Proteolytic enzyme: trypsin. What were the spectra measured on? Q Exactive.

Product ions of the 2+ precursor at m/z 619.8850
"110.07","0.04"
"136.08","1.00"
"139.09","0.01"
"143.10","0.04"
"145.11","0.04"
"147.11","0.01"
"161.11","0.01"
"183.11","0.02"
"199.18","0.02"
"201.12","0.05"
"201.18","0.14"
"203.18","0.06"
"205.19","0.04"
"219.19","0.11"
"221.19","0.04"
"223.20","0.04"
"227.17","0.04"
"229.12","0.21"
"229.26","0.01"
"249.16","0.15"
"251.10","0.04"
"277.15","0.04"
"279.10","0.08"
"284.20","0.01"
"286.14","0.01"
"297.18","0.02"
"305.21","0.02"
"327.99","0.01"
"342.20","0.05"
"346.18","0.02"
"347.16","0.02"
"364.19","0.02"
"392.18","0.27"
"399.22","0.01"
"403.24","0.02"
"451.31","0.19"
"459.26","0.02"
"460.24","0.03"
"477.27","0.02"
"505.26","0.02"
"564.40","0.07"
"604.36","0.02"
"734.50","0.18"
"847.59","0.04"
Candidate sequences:
- LDYILGLK[+304.2054] 95%
Mods: an iTRAQ 8-plex tag on K8
Elemental formula: C52[13C]7H99N12[15N]O15
Precursor error: -2.8 ppm
Backbone bonds with an ion: 5 of 7
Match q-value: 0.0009
Stretches of unproven order: L1-D2, L5-G6
Matched peaks: {"imm. Y": 136.08, "b3": 392.18, "b2": 229.12, "y1": 451.31, "y4": 734.50, "internal YI-CO": 249.16, "internal DY": 279.10, "y2": 564.40, "a2": 201.12, "internal IL": 227.17, "internal DY-CO": 251.10, "internal YI": 277.15, "y5": 847.59, "b4": 505.26, "a3": 364.19, "internal IL-CO": 199.18, "tag ion": 305.21, "internal ILG": 284.20}